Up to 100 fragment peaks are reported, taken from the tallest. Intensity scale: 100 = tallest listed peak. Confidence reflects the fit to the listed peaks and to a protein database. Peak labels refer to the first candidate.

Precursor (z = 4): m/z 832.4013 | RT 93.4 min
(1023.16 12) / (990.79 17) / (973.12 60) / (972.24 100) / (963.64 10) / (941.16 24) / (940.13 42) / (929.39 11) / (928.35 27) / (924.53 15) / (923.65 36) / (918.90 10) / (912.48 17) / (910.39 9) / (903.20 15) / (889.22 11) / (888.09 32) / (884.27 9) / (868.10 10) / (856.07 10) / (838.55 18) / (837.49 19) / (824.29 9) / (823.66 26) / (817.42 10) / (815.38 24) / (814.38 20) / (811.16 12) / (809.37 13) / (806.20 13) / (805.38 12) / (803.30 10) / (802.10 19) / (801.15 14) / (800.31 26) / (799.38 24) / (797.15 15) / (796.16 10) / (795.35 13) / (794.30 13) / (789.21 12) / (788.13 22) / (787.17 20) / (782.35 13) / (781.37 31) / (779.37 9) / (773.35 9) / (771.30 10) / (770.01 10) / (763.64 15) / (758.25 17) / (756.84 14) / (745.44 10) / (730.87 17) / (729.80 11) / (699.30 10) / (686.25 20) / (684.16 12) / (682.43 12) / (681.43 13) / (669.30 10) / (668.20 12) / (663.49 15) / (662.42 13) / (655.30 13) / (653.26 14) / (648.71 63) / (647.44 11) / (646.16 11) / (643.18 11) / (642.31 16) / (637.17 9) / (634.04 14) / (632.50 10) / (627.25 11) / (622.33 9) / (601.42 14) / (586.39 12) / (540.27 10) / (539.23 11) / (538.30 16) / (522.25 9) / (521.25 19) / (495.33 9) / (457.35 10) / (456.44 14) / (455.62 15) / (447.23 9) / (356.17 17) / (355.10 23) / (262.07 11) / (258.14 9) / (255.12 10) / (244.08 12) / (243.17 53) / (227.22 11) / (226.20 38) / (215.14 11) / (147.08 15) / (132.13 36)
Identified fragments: 215.14 (a2), 243.17 (b2), 262.07 (y2), 538.30 (y4), 648.71 (y17³⁺), 653.26 (y5), 781.37 (y6), 782.35 (y6 M+1), 799.38 (b8), 856.07 (b17²⁺), 888.09 (y15²⁺), 923.65 (y16²⁺), 928.35 (b9), 929.39 (b9 M+1), 972.24 (y17²⁺)
Candidate sequences:
1) NQPGSTLTEILETPATGQQELEHAKDM(ox)ESR - 0.90
Mods: oxidation on M27
Chemical formula: C137H224N40O54S
Calculated monoisotopic mass: 3325.5732 Da
Intensity explained: 26%
Backbone bonds with an ion: 11 of 29
From protein: Ras GTPase-activating-like protein IQGAP2 (Iqgap2, Q3UQ44)
Protein positions: 1313-1342
Taxon: Mus musculus
Precursor neutral mass: 3325.576 Da
Order not shown by the fragments: N1-Q2, P3-T8, I10-T13, T16-G17, Q18-A24, M27-E28, S29-R30

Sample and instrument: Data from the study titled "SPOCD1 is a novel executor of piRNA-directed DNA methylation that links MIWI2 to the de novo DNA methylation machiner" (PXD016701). The specimen is from Mus musculus. The sample: material: foetal testis; time: embryonic day 16.5; genotype: wild type; treatment: benzonase; extract: anti-HA immunoprecipitation. Proteolysis: trypsin. Fragmentation: HCD; instrument: Orbitrap Fusion Lumos. Fragment tolerance: 0.5 m/z.